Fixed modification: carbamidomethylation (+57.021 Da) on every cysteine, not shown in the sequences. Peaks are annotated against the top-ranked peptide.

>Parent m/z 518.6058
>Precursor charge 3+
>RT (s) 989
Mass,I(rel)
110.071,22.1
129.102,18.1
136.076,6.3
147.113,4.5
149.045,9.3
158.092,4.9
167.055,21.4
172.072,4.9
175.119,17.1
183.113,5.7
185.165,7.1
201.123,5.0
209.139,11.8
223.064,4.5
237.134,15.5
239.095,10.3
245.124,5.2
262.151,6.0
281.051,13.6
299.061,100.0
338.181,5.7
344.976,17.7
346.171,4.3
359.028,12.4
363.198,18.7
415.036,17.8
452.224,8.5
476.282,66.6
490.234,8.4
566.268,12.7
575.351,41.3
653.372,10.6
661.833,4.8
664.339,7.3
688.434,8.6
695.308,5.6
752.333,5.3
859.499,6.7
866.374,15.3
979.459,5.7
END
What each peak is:
110.071 → immonium H
158.092 → y1-NH3
172.072 → int. GN
175.119 → y1
183.113 → int. VT-H2O
201.123 → int. VT
209.139 → a2
237.134 → b2
245.124 → y2-NH3
262.151 → y2
338.181 → b3
346.171 → y3-NH3
363.198 → y3
452.224 → b4
476.282 → y4
490.234 → b9++
566.268 → b5
575.351 → y5
688.434 → y6
695.308 → b6
752.333 → b7
859.499 → y8
866.374 → b8
979.459 → b9
ID: HVTNNEGNLVITSR
ID confidence: almost certain
Other candidates: none found
Modified residues: none
Elemental formula: C64H108N22O23
Cleavages seen: 12 of 13
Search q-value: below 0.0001
Organism: Aliivibrio salmonicida

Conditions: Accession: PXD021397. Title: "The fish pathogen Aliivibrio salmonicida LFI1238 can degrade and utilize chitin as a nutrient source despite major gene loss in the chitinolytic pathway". This sample is of Aliivibrio salmonicida LFI1238 origin. Sample details: strain: LFI1238; medium: minimal medium with 1% beta-chitin as sole carbon source; time: mid-exponential phase. Protein digestion was performed with trypsin. Peptides were fragmented with HCD and the spectra were recorded on Q Exactive.